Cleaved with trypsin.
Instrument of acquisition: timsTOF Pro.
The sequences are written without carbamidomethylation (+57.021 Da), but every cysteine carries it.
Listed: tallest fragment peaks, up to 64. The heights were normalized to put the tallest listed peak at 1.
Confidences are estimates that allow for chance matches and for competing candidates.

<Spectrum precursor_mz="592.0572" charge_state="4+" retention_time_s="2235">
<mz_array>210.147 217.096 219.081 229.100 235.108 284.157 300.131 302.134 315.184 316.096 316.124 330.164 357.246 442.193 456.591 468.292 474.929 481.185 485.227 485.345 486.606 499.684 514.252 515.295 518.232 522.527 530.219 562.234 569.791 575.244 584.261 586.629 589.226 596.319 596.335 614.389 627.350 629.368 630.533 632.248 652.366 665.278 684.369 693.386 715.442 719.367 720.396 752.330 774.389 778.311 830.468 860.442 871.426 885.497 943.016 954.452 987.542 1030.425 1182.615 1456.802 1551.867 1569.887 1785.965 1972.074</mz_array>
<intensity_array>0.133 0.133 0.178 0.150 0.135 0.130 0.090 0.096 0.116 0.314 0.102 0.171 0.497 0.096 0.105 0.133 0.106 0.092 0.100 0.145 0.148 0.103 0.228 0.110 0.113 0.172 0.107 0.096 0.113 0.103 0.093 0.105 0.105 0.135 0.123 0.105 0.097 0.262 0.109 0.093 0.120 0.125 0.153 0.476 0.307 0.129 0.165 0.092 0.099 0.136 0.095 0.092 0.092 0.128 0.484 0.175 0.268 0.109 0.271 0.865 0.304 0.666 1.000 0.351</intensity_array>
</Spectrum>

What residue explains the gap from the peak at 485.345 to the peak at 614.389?
The spacing of 129.044 matches glutamate (E), whose residue mass is 129.043.

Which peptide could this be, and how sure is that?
{"FDMSVSELAEANKLDTEKPLK": "very strong, 99%"}

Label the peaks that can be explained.
357.246 y3+ | 485.345 y4+ | 614.389 y5+ | 715.442 y6+ | 830.468 y7+ | 315.184 y8+++ | 693.386 y12++ | 1456.802 y13+ | 1569.887 y14+ | 1785.965 y16+ | 943.016 y17++ | 1972.074 y18+ | 720.396 y13-NH3++ | 1551.867 y14-H2O+ | 562.234 b5-H2O+ | 778.311 b7-H2O+ | 235.108 a2+ | 219.081 int(MS)